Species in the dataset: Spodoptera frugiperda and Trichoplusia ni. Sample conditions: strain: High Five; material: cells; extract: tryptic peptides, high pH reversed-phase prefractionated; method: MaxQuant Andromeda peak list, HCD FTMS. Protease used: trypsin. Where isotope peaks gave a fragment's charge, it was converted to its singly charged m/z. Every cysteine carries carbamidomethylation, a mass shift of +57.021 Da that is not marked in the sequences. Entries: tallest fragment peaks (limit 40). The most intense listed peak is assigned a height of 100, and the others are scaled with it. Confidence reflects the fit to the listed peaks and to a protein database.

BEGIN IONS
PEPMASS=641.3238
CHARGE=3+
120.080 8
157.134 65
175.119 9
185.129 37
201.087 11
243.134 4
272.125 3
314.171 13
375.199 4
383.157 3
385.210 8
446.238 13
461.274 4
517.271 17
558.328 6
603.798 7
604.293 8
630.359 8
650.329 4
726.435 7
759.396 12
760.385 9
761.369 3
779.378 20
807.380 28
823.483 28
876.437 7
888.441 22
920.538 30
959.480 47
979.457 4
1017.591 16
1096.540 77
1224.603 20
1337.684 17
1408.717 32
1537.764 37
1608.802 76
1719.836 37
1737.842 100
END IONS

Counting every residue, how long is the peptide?
18 residues.

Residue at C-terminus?
Arginine, R.

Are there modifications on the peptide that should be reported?
Nope.

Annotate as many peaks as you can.
1737.842 -> y16; 1096.540 -> y10; 1608.802 -> y15; 157.134 -> a2; 959.480 -> y9; 185.129 -> b2; 1719.836 -> y16-H2O; 1537.764 -> y14; 1408.717 -> y13; 888.441 -> y8; 1224.603 -> y11; 517.271 -> y5; 1337.684 -> y12; 314.171 -> b3; 446.238 -> y4; 759.396 -> y7; 201.087 -> internal EA; 760.385 -> y14-H2O^2+; 175.119 -> y1; 604.293 -> y11-NH3^2+; 385.210 -> b4; 630.359 -> y6; 603.798 -> y11-H2O^2+; 375.199 -> y3; 243.134 -> internal LE; 272.125 -> internal AEA

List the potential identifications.
ALEAEALQHAEELAAAER - 99%

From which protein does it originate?
Myosin heavy chain, non-muscle isoform X1 (LOC113492215, A0A7E5VAS2, Trichoplusia ni), residues 1681 to 1698.

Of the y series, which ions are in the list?
y1, y3, y4, y5, y6, y7, y8, y9, y10, y11, y12, y13, y14, y15 and y16.